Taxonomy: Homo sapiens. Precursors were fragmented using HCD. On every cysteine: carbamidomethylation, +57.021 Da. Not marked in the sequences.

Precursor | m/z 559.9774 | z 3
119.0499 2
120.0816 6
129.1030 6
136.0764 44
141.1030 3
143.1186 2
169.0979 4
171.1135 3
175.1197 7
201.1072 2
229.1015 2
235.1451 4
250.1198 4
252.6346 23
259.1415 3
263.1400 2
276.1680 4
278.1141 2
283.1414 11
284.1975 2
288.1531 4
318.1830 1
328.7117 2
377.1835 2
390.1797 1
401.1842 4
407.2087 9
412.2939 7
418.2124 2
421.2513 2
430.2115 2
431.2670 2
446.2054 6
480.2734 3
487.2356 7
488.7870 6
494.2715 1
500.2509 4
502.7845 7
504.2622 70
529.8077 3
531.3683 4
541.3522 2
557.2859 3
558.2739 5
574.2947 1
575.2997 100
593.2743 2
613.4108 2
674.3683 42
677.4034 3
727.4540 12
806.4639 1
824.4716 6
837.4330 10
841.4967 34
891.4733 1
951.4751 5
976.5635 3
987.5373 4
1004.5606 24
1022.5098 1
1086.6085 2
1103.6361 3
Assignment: KLGLFPANYVAPMTR
Confidence: firm, 99%
Alternative assignments: nothing close
Mods: none | Formula: C78H124N20O19S | Monoisotopic mass: 1676.9072 Da | Share of listed intensity explained: 92% | Source protein: GRB2-related adapter protein 2 (GRAP2, O75791) | Observed mass: 1676.910 Da
Identified fragments:
119.0499 2 ?
120.0816 6 immonium F
129.1030 6 ?
136.0764 44 immonium Y
141.1030 3 b3-H2O(2+)
143.1186 2 internal LG-CO
169.0979 4 internal PA
171.1135 3 internal LG
175.1197 7 y1
201.1072 2 internal PM-CO
229.1015 2 internal PM
235.1451 4 internal YV-CO
250.1198 4 internal NY-CO
252.6346 23 y4(2+)
259.1415 3 y2-NH3
263.1400 2 internal YV
276.1680 4 y2
278.1141 2 internal NY
283.1414 11 internal PAN
284.1975 2 internal LGL
288.1531 4 y5(2+)
318.1830 1 internal GLF
328.7117 2 b6(2+)
377.1835 2 internal NYV
390.1797 1 y3-NH3
401.1842 4 internal APMT
407.2087 9 y3
412.2939 7 b4
418.2124 2 ?
421.2513 2 b8(2+)
430.2115 2 internal FPAN
431.2670 2 internal LGLF
446.2054 6 internal PANY
480.2734 3 ?
487.2356 7 y4-NH3
488.7870 6 ?
494.2715 1 b9-NH3(2+)
500.2509 4 ?
502.7845 7 b9(2+)
504.2622 70 y4
529.8077 3 ?
531.3683 4 ?
541.3522 2 b5-H2O
557.2859 3 y5-H2O
558.2739 5 y5-NH3
574.2947 1 ?
575.2997 100 y5
593.2743 2 ?
613.4108 2 ?
674.3683 42 y6
677.4034 3 ?
727.4540 12 b7
806.4639 1 ?
824.4716 6 b8-NH3
837.4330 10 y7
841.4967 34 b8
891.4733 1 ?
951.4751 5 y8
976.5635 3 a9
987.5373 4 b9-NH3
1004.5606 24 b9
1022.5098 1 y9
1086.6085 2 b10-NH3
1103.6361 3 b10